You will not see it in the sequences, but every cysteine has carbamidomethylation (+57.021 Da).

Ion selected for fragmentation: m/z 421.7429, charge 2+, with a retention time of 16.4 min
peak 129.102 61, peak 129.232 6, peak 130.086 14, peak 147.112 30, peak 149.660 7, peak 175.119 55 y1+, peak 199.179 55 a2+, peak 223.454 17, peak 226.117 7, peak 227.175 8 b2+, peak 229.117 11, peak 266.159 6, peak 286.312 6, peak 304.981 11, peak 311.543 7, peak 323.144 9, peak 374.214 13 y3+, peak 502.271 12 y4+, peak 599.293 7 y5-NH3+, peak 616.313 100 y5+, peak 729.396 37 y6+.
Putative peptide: ILNQAQR
Posterior probability: 99%
Formula: C35H63N13O11
Precursor mass error: -6.8 ppm
Explained intensity: 60%
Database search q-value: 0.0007
Protein: Signal transducer and activator of transcription (Stat2, Q3UDU1)
Observed mass: 841.471 Da
Order not fixed by the main ion series: A5-Q6

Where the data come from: The sample derives from Mus musculus. Conditions of this sample: material: male germ cells; fraction: fraction 4. Digestion was done with trypsin. The fragmentation method was HCD, and the measurements were made on Q Exactive HF.